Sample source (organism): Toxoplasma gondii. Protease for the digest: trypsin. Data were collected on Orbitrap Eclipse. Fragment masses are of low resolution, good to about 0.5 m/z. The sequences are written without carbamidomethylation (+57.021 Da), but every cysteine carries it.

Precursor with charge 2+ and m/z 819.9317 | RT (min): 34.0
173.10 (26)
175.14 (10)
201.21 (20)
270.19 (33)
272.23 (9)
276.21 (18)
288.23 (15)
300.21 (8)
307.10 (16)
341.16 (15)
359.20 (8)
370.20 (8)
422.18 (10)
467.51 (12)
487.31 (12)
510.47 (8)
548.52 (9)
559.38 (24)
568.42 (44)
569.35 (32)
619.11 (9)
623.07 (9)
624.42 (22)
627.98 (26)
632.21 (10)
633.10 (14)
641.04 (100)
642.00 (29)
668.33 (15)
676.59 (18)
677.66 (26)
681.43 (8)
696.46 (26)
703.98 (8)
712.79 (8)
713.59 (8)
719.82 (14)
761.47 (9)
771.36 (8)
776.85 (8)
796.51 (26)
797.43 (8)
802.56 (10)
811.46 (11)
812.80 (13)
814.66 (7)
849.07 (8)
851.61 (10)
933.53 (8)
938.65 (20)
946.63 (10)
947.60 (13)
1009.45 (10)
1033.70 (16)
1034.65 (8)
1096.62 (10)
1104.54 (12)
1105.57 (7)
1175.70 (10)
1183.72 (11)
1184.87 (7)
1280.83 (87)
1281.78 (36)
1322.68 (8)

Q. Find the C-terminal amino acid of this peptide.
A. Arginine, i.e. R.

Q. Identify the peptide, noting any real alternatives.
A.
- SLSAPSSASNLHQALR (near certain, 99%)

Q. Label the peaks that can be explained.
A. y1 175.14, b2 201.21, b3-H2O or y2-H2O 270.19, y2 or b3 288.23, b4-H2O 341.16, b4 or y3 359.20, y4 487.31, y5 624.42, y12^2 or b13^2 641.04, y13^2 or b14^2 676.59, b9-NH3 771.36, y7 851.61, y8 938.65, y10 1096.62, y11 1183.72, y11 M+1 1184.87, y12 1280.83, y12 M+1 1281.78

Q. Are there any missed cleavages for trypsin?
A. No, none.

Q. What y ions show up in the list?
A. y1, y4, y5, y7, y8, y10, y11 and y12.

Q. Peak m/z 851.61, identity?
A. What appears at m/z 851.61 is y7, namely the last 7 residues (NLHQALR), charge 1+.

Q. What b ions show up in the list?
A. b2.